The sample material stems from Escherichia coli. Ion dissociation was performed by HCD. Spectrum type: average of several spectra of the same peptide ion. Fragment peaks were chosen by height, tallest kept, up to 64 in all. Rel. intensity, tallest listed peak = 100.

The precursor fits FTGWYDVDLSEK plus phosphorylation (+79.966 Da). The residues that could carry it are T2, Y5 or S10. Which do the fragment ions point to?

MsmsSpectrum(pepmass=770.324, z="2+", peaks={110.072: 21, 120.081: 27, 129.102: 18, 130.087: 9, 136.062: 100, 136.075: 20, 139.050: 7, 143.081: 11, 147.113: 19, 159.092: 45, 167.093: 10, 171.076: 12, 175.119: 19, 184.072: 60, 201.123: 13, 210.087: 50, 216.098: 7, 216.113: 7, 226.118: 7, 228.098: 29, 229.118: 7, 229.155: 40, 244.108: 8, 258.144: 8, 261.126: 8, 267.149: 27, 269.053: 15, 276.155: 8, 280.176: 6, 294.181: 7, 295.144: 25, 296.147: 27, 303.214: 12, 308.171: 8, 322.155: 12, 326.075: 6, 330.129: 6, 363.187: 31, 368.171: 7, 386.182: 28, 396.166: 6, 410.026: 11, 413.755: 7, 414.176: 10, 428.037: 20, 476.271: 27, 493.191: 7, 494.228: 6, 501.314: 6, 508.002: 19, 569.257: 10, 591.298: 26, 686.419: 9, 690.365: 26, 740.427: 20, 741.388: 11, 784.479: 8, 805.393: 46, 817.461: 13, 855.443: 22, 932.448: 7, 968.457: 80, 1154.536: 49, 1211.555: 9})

T2 fits y8 at 968.457, y9 at 1154.536 and y10 at 1211.555; the alternative, Y5, fails to. The ions y7 at 805.393, y8 at 968.457 and y9 at 1154.536 fit T2 and not S10. The modification is placed on T2, which gives FT[Phospho]GWYDVDLSEK.

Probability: 0.99
Peak assignments: 120.081 = F immonium | 129.102 = y1-18 | 130.087 = y1-17 | 136.075 = Y immonium | 147.113 = y1 | 159.092 = W immonium | 258.144 = y2-18 | 276.155 = y2 | 330.129 = int DVD | 363.187 = y3 | 476.271 = y4 | 493.191 = int YDVD | 569.257 = y9-17^2 | 591.298 = y5 | 690.365 = y6 | 805.393 = y7 | 968.457 = y8 | 1154.536 = y9 | 1211.555 = y10